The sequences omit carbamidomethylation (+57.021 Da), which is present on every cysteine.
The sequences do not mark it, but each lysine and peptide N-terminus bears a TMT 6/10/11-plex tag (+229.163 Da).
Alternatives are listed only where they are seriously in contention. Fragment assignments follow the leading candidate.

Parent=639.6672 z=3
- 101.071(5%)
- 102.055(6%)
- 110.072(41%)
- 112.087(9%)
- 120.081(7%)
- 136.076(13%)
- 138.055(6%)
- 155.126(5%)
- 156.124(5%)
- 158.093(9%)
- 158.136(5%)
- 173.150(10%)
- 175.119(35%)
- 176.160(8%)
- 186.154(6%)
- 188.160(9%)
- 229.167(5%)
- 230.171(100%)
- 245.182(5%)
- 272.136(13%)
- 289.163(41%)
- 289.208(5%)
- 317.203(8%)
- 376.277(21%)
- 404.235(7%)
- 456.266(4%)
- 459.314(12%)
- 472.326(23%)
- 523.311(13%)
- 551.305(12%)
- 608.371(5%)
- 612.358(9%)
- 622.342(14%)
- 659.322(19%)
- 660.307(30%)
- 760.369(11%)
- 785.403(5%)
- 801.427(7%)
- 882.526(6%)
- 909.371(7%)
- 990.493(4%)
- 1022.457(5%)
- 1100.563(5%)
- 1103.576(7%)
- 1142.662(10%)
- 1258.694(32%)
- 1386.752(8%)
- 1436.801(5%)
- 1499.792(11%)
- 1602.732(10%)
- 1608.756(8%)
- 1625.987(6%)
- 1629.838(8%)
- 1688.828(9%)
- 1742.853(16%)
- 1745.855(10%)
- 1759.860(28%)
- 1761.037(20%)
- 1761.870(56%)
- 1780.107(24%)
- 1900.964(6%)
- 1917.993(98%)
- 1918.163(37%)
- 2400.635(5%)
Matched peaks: {"101.07": "imm Q", "102.06": "imm E", "112.09": "imm R-NH3", "120.08": "imm F", "136.08": "imm Y", "158.09": "y1-NH3", "175.12": "y1", "230.17": "tag ion", "272.14": "y2-NH3", "289.16": "y2", "289.21": "a1", "317.20": "b1", "404.24": "b2", "523.31": "a3", "551.31": "b3", "622.34": "b4", "660.31": "y5", "785.40": "b5", "1142.66": "b6", "1499.79": "b9"}
Top candidate: SSFAYKDQNENR
Estimated confidence: 0.99
Could also be: n/a
Molecular formula: C77[13C]8H131N21[15N]2O27; Calculated monoisotopic mass: 1915.9794 Da; Precursor mass error: +0.2 ppm; Intensity explained: 36%; Bond coverage: 10 of 11; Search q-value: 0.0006

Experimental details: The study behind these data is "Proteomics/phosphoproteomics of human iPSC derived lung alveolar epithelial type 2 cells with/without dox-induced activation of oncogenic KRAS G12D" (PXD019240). The sample comes from Homo sapiens. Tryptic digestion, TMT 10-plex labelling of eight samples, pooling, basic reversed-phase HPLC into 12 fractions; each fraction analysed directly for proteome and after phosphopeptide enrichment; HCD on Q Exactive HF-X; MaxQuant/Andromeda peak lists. Digestion: trypsin. The spectra were recorded on Q Exactive HF-X. Note that fragments of known charge are reported as if singly charged.